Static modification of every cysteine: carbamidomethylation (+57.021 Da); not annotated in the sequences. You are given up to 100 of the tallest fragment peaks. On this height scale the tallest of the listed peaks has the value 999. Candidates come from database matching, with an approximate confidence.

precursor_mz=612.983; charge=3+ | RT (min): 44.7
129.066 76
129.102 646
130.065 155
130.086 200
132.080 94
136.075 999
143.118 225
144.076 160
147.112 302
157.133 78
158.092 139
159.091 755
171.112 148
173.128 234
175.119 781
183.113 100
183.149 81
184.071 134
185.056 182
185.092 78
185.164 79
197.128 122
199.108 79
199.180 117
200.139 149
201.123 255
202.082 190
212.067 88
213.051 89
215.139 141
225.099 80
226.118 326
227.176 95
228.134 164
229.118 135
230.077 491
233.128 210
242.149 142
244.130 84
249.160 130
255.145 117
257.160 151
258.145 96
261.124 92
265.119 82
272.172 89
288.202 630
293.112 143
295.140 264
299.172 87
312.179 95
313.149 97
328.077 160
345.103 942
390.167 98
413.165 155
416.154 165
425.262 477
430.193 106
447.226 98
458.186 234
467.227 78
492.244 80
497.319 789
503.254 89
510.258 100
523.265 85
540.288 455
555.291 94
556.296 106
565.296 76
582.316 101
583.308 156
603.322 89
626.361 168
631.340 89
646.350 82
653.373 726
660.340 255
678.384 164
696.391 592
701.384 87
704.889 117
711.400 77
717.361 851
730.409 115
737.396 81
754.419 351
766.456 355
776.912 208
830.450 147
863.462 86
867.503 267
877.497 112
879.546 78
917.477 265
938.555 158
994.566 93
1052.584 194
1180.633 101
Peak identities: y1 (175.119), y4 (497.319), y4^2 (249.160), y5 (626.361), y6 (754.419), y7 (867.503), y9 (1052.584), y10 (1180.633), y13^2 (711.400), b2 (230.077), b3 (416.154), y1-NH3 (158.092), y6-NH3 (737.396), y10-NH3^2 (582.316), b2-H2O (212.067), b2-NH3 (213.051), a2 (202.082), AGI internal (242.149), GIQ internal (299.172), W immonium (159.091)
ID: NDWAGIQNALQEPPKR
Conf.: 99%
PTMs: none
Elemental formula: C80H125N25O25
Explained intensity: 24%
Bond coverage: 9 of 15
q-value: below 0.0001
Taxon: Phaeodactylum tricornutum
Precursor neutral mass: 1835.927 Da

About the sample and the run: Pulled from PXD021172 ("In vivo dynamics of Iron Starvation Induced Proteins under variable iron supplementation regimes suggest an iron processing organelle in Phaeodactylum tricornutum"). Sample from Phaeodactylum tricornutum. Experimental condition: material: cells. Protein digestion was performed with trypsin. What were the spectra measured on? Q Exactive Plus.